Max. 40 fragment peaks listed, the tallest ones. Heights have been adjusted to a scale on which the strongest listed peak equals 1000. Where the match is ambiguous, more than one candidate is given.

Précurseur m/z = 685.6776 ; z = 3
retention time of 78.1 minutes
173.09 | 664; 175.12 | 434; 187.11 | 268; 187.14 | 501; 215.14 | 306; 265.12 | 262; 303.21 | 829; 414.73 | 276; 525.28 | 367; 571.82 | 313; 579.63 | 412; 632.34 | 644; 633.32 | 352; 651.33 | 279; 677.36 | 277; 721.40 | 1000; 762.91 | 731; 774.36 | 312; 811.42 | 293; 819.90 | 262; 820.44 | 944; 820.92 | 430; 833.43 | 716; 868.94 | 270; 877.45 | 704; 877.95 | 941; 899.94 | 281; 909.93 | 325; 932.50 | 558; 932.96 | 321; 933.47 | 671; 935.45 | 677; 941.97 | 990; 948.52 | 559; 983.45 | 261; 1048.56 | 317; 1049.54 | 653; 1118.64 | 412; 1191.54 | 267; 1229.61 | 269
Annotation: 173.09: b2 | 175.12: y1 | 303.21: y2 | 721.40: y6 | 762.91: y13 2+ | 811.42: y14-H2O 2+ | 820.44: y14 2+ | 868.94: y15-NH3 2+ | 877.45: y15 2+ | 877.95: y15 2+ iso1 | 932.96: y16-H2O 2+ | 933.47: y16-H2O 2+ iso1 | 941.97: y16 2+ | 948.52: y8 | 1118.64: y10
ID: TAENDGYK[Carboxymethyl]AVQVGFVDKR (medium, 70%); alternatively another sequence or form (very low, 30%)

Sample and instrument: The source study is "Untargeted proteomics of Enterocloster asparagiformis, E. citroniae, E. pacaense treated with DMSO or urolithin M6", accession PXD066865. Digestion: trypsin. These spectra were measured on Orbitrap Fusion.